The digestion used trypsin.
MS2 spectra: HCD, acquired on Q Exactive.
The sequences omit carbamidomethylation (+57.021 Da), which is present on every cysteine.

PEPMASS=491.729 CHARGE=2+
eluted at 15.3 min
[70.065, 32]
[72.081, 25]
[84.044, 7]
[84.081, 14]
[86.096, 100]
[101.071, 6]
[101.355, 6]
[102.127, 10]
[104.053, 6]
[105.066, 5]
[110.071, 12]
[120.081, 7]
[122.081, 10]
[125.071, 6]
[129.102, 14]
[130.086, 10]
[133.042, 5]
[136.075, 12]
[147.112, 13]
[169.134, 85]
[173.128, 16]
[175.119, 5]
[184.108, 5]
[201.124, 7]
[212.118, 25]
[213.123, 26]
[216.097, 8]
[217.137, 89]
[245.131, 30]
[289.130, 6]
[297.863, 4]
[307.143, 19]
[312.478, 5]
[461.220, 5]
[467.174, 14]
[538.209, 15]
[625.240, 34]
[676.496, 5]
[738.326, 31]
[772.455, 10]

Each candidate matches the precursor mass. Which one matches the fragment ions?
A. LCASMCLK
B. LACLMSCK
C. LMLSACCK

C, i.e. LMLSACCK. In terms of matched b and y ions, the counts are 1 for A, 2 for B and 7 for C.

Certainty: 99%
Peaks accounted for:
y1+	147.112
y2+	307.143
y3+	467.174
y4+	538.209
y5+	625.240
y6+	738.326
b2+	245.131
y1-H2O+	129.102
y1-NH3+	130.086
y2-H2O+	289.130
a2+	217.137
int(LS-CO)	173.128
int(LS)	201.124
K-NH3 immonium	84.081
L/I immonium	86.096
M immonium	104.053
C(cam) immonium	133.042